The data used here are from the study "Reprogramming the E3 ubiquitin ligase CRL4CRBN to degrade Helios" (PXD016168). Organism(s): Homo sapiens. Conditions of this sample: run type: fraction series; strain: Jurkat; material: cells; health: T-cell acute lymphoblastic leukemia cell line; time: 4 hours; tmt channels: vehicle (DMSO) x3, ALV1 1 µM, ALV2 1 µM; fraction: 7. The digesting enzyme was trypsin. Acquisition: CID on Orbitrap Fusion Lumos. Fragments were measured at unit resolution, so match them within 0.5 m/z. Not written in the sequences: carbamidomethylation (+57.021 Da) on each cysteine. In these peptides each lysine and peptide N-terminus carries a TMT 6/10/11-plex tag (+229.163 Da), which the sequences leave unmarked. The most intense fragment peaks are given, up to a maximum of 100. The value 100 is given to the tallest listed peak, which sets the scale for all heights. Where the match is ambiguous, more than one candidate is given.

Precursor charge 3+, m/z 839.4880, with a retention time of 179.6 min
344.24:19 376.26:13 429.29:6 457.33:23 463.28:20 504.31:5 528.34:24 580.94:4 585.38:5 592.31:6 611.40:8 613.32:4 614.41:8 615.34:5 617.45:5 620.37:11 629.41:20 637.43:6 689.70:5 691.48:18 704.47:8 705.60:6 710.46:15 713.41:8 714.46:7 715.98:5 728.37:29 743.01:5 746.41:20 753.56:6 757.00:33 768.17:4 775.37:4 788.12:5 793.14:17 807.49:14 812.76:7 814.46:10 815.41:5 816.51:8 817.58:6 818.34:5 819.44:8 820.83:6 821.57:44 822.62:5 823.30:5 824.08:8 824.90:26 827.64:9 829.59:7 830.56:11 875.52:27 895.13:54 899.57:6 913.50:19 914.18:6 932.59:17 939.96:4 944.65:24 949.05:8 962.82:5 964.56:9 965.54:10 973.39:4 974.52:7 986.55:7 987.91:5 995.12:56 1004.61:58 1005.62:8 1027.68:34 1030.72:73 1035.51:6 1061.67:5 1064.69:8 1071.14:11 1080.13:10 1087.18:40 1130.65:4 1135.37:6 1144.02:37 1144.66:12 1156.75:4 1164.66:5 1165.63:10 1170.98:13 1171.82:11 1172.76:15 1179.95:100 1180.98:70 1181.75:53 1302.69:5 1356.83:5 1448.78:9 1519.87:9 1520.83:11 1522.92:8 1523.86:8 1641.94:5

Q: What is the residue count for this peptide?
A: 19 amino acid residues.

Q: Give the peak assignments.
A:
376.26  y1
463.28  y2
592.31  y3
691.48  y4
1004.61  y7
580.94  y8++
637.43  y9++
793.14  y12++
1641.94  y13
821.57  y13++
895.13  y14++
944.65  y15++
995.12  y16++
1030.72  y17++
1087.18  y18++
344.24  b1
457.33  b2
528.34  b3
629.41  b4
728.37  b5
875.52  b6
932.59  b7
1130.65  b9
1356.83  b11
757.00  b12++
913.50  b15++
1027.68  b17++
1071.14  b18++
611.40  b4-H2O
710.46  b5-H2O
429.29  a2
1005.62  y7 M+1

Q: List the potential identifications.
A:
* NLATVFGPTLLRPSEVESK 99%